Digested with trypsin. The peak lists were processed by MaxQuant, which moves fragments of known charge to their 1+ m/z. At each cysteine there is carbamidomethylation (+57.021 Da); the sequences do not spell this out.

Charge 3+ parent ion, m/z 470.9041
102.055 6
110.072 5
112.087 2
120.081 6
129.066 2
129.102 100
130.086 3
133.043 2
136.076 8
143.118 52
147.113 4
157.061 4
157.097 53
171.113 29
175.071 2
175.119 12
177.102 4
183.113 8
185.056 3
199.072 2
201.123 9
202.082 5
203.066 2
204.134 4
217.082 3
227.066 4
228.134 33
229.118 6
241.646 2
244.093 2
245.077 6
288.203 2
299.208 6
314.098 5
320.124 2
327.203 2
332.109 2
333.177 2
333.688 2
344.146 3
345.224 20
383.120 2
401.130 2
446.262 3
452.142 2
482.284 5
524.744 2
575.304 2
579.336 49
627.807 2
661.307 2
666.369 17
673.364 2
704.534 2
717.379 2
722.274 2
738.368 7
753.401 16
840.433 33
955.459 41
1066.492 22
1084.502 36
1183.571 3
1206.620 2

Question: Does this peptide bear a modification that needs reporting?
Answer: No, none.

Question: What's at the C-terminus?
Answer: Residue: arginine (R).

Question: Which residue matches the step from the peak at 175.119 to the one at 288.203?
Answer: Between the peaks lies a gap of 113.084, matching leucine or isoleucine (L/I), for which the residue mass is 113.084.

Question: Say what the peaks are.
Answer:
102.055	Imm-E
110.072	Imm-H
112.087	Imm-R-NH3
129.102	a2
143.118	VA-CO internal
157.061	SS-H2O internal
157.097	b2
171.113	VA internal
175.071	SS internal
175.119	y1
185.056	DS-H2O internal
201.123	VE-CO internal
203.066	DS internal
217.082	ED-CO internal
227.066	ED-H2O internal
228.134	b3
229.118	VE internal
241.646	y4^2
245.077	ED internal
288.203	y2
299.208	a4
314.098	EDS-H2O internal
327.203	b4
332.109	EDS internal
333.688	y6^2
344.146	VED internal
345.224	y3
482.284	y4
524.744	b11-H2O^2
579.336	y5
627.807	y12^2
666.369	y6
753.401	y7
840.433	y8
955.459	y9
1084.502	y10
1183.571	y11

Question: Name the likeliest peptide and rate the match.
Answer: GVAVEDSSSPHGIR, 99%